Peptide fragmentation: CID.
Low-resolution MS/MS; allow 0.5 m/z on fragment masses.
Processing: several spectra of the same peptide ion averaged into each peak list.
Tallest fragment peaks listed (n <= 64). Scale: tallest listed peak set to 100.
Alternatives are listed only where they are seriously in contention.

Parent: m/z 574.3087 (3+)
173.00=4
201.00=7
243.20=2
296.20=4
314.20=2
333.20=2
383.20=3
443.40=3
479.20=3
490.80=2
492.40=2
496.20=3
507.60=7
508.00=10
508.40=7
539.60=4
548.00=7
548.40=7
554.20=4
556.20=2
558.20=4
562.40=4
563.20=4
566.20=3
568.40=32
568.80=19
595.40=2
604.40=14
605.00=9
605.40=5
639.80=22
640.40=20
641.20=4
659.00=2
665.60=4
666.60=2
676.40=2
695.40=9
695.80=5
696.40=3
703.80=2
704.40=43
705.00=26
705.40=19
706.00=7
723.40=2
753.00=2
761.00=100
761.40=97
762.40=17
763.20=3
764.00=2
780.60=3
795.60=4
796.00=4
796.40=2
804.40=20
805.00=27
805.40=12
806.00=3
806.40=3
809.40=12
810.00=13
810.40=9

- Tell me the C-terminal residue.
  Lysine, written K.

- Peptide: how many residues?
  It contains 16 residues.

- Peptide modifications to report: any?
  No reportable modification.

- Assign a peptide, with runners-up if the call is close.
  1) LSIEALNSLDGEFKGK, probability 99%

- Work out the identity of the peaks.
  201.00: b2, 443.40: b4, 479.20: y4, 490.80: y9 2+, 508.00: y14 3+, 568.40: parent-H2O 3+, 604.40: y11 2+, 639.80: y12 2+, 695.40: b13 2+ or y13-H2O 2+, 704.40: y13 2+, 723.40: b7-H2O, 761.00: y14 2+, 804.40: y15 2+

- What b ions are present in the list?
  b2 and b4.